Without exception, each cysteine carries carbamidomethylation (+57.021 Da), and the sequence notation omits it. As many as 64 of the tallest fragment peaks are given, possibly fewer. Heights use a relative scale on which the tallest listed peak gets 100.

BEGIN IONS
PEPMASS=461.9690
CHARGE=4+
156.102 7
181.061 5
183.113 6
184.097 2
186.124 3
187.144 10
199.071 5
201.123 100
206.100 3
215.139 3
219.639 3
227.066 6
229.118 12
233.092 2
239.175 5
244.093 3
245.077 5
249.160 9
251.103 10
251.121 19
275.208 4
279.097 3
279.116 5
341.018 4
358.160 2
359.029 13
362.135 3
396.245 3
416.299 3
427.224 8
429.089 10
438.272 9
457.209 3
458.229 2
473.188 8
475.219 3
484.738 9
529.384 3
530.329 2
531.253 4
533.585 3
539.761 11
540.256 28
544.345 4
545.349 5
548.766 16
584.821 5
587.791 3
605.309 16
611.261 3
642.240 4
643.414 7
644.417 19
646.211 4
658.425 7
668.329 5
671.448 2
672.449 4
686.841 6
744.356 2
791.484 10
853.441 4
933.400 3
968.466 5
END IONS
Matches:
#1 DIEN(+0.98)YIQDGKDDYKK	near certain, 99%
Calculated mass: 1843.8476 Da
Matched intensity: 57%
Protein match: DNA repair protein RAD50 (RAD50, Q92878)
Precursor neutral mass: 1843.847 Da
Peaks accounted for:
| m/z | ion |
|---|---|
| 186.124 | internal-GK |
| 201.123 | a2 |
| 219.639 | y3++ |
| 227.066 | internal-EN(+0.98)-H2O |
| 229.118 | b2 |
| 244.093 | internal-QD |
| 245.077 | internal-EN(+0.98) |
| 251.103 | internal-N(+0.98)Y-CO |
| 275.208 | y2 |
| 279.097 | internal-N(+0.98)Y |
| 358.160 | b3 |
| 427.224 | y7++ |
| 438.272 | y3 |
| 458.229 | y11+++ |
| 473.188 | b4 |
| 484.738 | y8++ |
| 539.761 | y9-H2O++ |
| 540.256 | y9-NH3++ |
| 548.766 | y9++ |
| 605.309 | y10++ |
| 668.329 | y5 |
| 686.841 | y11++ |
| 744.356 | y12++ |
| 853.441 | y7 |
| 968.466 | y8 |

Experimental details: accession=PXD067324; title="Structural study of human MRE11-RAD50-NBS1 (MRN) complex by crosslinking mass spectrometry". Taxonomy: Homo sapiens. MRN (Expi293F) with 80 bp dsDNA, ATP and ATM crosslinked with BS3, SDS-PAGE, in-gel trypsin digestion, C18 StageTips; EASY-nLC 1200 55 cm C18 column, Orbitrap Exploris 480 DDA top10, stepped HCD; xiSEARCH crosslink search. The sample: material: purified recombinant MRN complex with ATM and DNA; strain: Expi293F (expression host); treatment: BS3 crosslinking with 80 bp dsDNA, ATP and ATM; extract: in-gel trypsin digest. Enzymatic digestion was performed using trypsin. What were the spectra measured on? Orbitrap Exploris 480. These are deconvoluted peaks, so an ion of higher charge, the precursor included, can appear at its 1+ m/z.